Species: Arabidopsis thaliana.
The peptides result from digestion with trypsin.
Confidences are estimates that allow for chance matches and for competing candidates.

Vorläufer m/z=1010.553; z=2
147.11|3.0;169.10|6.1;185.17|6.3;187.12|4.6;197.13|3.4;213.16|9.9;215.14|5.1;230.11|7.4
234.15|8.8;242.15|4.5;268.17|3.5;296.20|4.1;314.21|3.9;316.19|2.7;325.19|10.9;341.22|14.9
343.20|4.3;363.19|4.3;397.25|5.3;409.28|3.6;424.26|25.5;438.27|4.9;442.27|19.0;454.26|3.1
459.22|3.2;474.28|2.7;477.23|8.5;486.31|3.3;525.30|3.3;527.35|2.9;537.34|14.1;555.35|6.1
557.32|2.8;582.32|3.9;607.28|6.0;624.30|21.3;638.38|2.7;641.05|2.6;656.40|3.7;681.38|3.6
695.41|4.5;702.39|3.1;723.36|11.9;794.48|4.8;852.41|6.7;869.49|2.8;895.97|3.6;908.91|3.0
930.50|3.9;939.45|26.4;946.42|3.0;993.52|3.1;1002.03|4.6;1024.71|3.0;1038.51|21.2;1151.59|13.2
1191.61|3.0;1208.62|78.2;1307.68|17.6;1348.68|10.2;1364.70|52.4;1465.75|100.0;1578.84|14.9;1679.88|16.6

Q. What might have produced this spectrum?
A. VLQTITGVGLVSEVFNESK
Probability: 99%

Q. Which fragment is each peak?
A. y1 at 147.11, a2 at 185.17, int(TI-H2O) at 197.13, b2 at 213.16, int(TI) at 215.14, int(QT) at 230.11, y2 at 234.15, int(LQ) at 242.15, int(TIT) at 316.19, int(LQT-H2O) at 325.19, b3 at 341.22, int(LQT) at 343.20, y3 at 363.19, b4-H2O at 424.26, b4 at 442.27, y4-H2O at 459.22, y4 at 477.23, a5 at 527.35, b5-H2O at 537.34, b5 at 555.35, y5 at 624.30, b6-H2O at 638.38, b6 at 656.40, b7-H2O at 695.41, y6 at 723.36, b8-H2O at 794.48, y7 at 852.41, y17-NH3++ at 895.97, y8 at 939.45, p-NH3++ at 1002.03, y9 at 1038.51, y10 at 1151.59, y11 at 1208.62, y12 at 1307.68, y13 at 1364.70, y14 at 1465.75, y15 at 1578.84, y16 at 1679.88